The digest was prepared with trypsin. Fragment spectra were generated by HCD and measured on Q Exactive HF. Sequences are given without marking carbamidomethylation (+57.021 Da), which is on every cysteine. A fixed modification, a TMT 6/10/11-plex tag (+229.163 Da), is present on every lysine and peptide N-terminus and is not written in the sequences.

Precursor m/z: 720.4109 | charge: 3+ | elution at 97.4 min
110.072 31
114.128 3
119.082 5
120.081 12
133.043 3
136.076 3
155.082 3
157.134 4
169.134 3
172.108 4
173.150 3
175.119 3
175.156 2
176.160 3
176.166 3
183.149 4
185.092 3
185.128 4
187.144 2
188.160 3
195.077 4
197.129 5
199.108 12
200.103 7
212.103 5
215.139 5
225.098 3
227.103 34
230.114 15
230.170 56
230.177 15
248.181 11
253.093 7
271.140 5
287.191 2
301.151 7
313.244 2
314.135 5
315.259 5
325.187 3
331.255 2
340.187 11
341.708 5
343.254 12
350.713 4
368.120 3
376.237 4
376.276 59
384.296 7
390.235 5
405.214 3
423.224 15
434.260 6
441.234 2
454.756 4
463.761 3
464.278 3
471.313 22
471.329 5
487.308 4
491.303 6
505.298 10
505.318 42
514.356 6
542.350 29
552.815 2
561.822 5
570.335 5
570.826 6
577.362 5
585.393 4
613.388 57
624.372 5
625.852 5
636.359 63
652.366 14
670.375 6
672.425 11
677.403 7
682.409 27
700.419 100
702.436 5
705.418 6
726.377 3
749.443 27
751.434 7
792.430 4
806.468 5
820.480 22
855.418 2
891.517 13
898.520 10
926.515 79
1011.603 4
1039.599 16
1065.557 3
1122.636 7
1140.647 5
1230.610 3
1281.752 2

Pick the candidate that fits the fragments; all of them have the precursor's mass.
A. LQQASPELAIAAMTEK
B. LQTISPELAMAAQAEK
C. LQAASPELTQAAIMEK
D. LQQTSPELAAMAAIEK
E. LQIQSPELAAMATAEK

Result: C, LQAASPELTQAAIMEK.

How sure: very strong, 99%
Peak annotations: 376.276 = y1, 505.318 = y2, 636.359 = y3, 749.443 = y4, 820.480 = y5, 891.517 = y6, 343.254 = b1, 471.313 = b2, 542.350 = b3, 613.388 = b4, 700.419 = b5, 926.515 = b7, 1039.599 = b8, 1140.647 = b9, 487.308 = y2-18, 682.409 = b5-18, 1122.636 = b9-18, 315.259 = a1, 514.356 = a3, 585.393 = a4, 672.425 = a5, 898.520 = a7, 1011.603 = a8, 157.134 = internal AI-28, 172.108 = internal QA-28, 185.092 = internal SP, 185.128 = internal AI, 187.144 = internal LT-28, 197.129 = internal LT-18, 199.108 = internal PE-28, 200.103 = internal QA, 212.103 = internal TQ-18, 215.139 = internal LT, 227.103 = internal PE, 230.114 = internal TQ, 271.140 = internal QAA, 301.151 = internal TQA, 314.135 = internal SPE, 340.187 = internal PEL, 441.234 = internal PELT, 230.170 = intact tag